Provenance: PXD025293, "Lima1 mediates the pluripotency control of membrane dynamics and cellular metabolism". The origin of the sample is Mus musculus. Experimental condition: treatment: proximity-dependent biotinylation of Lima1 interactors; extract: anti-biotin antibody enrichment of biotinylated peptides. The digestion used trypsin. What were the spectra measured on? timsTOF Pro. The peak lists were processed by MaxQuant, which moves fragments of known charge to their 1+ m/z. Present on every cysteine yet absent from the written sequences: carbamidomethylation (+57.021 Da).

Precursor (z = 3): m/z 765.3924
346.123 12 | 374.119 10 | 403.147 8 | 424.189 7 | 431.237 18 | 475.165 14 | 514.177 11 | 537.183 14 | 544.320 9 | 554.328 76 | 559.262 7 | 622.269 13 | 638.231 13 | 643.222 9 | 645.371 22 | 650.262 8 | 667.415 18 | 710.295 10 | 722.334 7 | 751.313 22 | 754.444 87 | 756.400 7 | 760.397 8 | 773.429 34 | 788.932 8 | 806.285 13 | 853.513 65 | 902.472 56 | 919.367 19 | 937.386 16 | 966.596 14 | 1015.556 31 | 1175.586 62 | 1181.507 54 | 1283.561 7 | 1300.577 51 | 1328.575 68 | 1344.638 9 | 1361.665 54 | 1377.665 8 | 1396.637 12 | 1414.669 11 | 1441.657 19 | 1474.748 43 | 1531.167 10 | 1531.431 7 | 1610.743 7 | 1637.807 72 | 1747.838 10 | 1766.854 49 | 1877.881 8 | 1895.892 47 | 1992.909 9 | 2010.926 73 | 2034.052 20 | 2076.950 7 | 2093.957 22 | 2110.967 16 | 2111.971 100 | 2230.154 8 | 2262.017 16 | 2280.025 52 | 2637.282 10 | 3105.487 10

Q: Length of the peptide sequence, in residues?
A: Residue count: 19.

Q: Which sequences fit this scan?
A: M(ox)IYFFHDPNFLVSIPVNPK - very strong, 99%

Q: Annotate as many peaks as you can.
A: b3 (424.189) | y5 (554.328) | y6 (667.415) | y7 (754.444) | y14^2 (788.932) | y8 (853.513) | y9 (966.596) | b9 (1181.507) | a10 (1300.577) | b10 (1328.575) | b11-CH4SO (1377.665) | b11 (1441.657) | b13-NH3 (1610.743) | y17 (2034.052)

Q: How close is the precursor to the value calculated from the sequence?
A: Error in ppm: -2.3 (calculated m/z 765.3941).

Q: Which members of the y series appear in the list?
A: y5, y6, y7, y8, y9, y14 and y17.

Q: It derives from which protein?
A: Tumor rejection antigen P815A (Trap1a, P19473), residues 167 to 185.

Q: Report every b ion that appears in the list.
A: b3, b9, b10 and b11.